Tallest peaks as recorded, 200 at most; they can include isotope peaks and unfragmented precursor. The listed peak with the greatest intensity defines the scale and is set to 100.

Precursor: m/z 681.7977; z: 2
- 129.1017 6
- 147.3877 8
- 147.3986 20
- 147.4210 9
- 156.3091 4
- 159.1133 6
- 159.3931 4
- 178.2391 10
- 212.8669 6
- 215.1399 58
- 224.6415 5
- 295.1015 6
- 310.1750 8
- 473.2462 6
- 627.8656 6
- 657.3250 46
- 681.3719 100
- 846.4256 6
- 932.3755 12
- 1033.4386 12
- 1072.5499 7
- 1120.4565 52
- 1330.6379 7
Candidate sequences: {"EISTC[Carbamidomethyl]DPSYYK": "99%"}
Elemental formula: C59H87N13O22S | Intensity explained: 49% | Backbone bonds with an ion: 6 of 10 | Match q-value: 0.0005 | Observed mass: 1361.581 Da
Identified fragments:
  310.1750 y2
  473.2462 y3
  657.3250 y5
  932.3755 y7
  1033.4386 y8
  1120.4565 y9
  129.1017 y1-H2O
  215.1399 a2

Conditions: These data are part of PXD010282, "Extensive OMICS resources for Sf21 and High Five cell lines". Species listed for the study: Spodoptera frugiperda and Trichoplusia ni. Conditions of this sample: strain: High Five; material: cells; extract: tryptic peptides, high pH reversed-phase prefractionated; method: MaxQuant Andromeda peak list, HCD FTMS. Proteins were cut into peptides with trypsin. Where isotope peaks gave a fragment's charge, it was converted to its singly charged m/z.